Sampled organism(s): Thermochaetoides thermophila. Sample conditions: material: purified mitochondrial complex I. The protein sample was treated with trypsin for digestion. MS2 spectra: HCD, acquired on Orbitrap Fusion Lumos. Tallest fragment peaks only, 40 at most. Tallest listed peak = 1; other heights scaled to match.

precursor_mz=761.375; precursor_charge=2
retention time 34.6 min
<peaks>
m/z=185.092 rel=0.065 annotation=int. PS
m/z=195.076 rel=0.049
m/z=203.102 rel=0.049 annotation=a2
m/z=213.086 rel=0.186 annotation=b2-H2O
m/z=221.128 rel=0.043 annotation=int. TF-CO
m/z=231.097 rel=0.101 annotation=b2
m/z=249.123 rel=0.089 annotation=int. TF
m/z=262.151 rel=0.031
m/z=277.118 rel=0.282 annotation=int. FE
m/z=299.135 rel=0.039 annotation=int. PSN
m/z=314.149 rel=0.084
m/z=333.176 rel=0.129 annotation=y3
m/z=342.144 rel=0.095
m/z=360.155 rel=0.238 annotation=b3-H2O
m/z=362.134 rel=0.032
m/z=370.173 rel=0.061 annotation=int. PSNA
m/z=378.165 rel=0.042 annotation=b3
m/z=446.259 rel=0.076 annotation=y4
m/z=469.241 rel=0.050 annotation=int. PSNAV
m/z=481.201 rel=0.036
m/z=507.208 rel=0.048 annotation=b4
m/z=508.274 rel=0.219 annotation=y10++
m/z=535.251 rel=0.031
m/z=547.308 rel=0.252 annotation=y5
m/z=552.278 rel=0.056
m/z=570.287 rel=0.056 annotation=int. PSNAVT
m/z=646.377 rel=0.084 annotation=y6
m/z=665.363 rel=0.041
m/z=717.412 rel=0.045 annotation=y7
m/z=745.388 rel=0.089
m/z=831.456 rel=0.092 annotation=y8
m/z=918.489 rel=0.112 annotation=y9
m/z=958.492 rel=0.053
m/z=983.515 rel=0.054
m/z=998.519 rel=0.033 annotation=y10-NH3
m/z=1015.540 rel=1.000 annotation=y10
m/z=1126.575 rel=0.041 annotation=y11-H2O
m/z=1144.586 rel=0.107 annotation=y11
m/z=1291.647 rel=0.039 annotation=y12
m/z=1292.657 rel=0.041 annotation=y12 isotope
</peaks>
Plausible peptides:
  ETFEPSNAVTIGEK [99%]
Calculated monoisotopic mass: 1520.7359 Da; Explained intensity: 85%; Cleavages seen: 10 of 13; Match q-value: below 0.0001; Residues the ladder does not order: E1-T2, G12-K14